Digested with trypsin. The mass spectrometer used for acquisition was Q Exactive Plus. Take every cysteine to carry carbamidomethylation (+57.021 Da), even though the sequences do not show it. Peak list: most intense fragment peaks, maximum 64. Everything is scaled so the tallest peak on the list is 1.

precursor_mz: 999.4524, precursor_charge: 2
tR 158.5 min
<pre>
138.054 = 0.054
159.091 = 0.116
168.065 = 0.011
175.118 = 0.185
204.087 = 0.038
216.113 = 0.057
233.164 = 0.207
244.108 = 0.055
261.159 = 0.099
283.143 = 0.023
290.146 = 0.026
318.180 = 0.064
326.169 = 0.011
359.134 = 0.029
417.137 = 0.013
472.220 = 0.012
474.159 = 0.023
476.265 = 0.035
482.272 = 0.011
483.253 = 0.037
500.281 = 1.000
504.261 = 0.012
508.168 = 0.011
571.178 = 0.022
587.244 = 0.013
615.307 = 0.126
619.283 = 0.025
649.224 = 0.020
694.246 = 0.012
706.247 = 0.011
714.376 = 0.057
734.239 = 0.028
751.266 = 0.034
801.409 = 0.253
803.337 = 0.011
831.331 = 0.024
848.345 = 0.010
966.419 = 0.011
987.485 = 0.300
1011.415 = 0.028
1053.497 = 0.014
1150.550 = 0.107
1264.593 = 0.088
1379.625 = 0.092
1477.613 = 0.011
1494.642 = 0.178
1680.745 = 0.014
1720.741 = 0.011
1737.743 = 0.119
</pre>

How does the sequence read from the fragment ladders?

The precursor at m/z 999.4524 with charge 2+ has a neutral mass of 1996.890 Da.

Starting from water plus a proton (19.018), the y series reads from the C-terminus:
y1 175.118: +156.100 = R
y2 290.146: +115.028 = D
y4 500.281: +210.135 = perhaps L/I + P (order unknown)
y5 615.307: +115.026 = D
y6 714.376: +99.069 = V
y7 801.409: +87.033 = S
y8 987.485: +186.076 = W
y9 1150.550: +163.065 = Y
y10 1264.593: +114.043 = N
y11 1379.625: +115.032 = D
y12 1494.642: +115.017 = D
y14 1737.743: +243.101 = perhaps D + Q, or E + N, or G + W (order unknown)
MH+ minus the last y ion: 260.15 = perhaps F + L/I (order unknown)

b series, N-terminal end first, starting from the mass of a proton (1.007):
b2 261.159: +260.152 = perhaps F + L/I (order unknown)
b3 318.180: +57.021 = G
b4 504.261: +186.081 = W
b5 619.283: +115.022 = D
b ion 1011.415: +392.132 = a gap (residues unknown)

Result: [260.152 Da]GWDDNYWSVD[210.135 Da]DR, incomplete where a mass is shown.

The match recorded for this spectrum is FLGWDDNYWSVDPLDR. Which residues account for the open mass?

260.152 Da is FL, whose residues add up to 260.152.
210.135 Da is PL, whose residues add up to 210.137.
The peptide's calculated mass is 1996.896 Da.

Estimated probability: 99%
Fragment matches: y1 at 175.118; y2 at 290.146; y4 at 500.281; y5 at 615.307; y6 at 714.376; y7 at 801.409; y8 at 987.485; y9 at 1150.550; y10 at 1264.593; y11 at 1379.625; y12 at 1494.642; y14 at 1737.743; b2 at 261.159; b3 at 318.180; b4 at 504.261; b5 at 619.283; b8 at 1011.415; y4-H2O at 482.272; y4-NH3 at 483.253; y12-NH3 at 1477.613; b7-NH3 at 831.331; a2 at 233.164; a4 at 476.265; int(GW-CO) at 216.113; int(GW) at 244.108; int(DPL) at 326.169; int(GWD) at 359.134; int(WDD) at 417.137; int(LGWD) at 472.220; int(GWDD) at 474.159; int(DDNY) at 508.168; imm(W) at 159.091